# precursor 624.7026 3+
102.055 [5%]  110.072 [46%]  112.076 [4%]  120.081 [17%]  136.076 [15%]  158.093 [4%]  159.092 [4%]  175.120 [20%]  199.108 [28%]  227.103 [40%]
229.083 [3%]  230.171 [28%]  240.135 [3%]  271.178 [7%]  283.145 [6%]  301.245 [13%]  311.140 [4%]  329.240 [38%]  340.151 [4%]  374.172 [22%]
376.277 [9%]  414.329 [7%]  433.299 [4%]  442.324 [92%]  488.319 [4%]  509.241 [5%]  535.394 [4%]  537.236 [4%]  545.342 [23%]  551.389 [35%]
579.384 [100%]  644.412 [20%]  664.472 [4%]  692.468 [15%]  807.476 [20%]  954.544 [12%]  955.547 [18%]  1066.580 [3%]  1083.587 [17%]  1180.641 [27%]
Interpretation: [+229.1629]-VLHIPEFYVGSILR
P(correct): 99%
PTMs: a TMT 6/10/11-plex tag on the N-terminus
Calculated monoisotopic mass: 1871.0872 Da
Mass error: -0.7 ppm
Bonds covered: 11 of 13
Protein match: Large ribosomal subunit protein bL19m (MRPL19, P49406)
Location: 105-118
Organism: Homo sapiens
Measured neutral mass: 1871.086 Da
Order taken from the database: S11-L13
Assigned peaks: 175.12 = y1 | 488.32 = y4 | 545.34 = y5 | 644.41 = y6 | 807.48 = y7 | 954.54 = y8 | 1083.59 = y9 | 1180.64 = y10 | 329.24 = b1 | 442.32 = b2 | 579.38 = b3 | 692.47 = b4 | 158.09 = y1-NH3 | 271.18 = y2-NH3 | 301.25 = a1 | 414.33 = a2 | 551.39 = a3 | 664.47 = a4 | 199.11 = internal PE-CO | 227.10 = internal PE | 283.15 = internal FY-CO | 311.14 = internal FY | 374.17 = internal PEF | 537.24 = internal PEFY | 102.06 = imm. E | 110.07 = imm. H | 120.08 = imm. F | 136.08 = imm. Y | 230.17 = intact tag

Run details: Origin (species): Homo sapiens. Conditions of this sample: strain: iPSC line with NKX2-1 GFP and SFTPC tdTomato reporters; material: iPSC-derived alveolar epithelial type 2 cells; genotype: doxycycline-inducible KRAS G12D in AAVS1; extract: whole proteome; tmt mix: doxycycline vs vehicle. Protease used: trypsin. Mass spectrometer: Q Exactive HF-X. Fragment m/z values are singly charged equivalents where a charge could be assigned, and as recorded otherwise.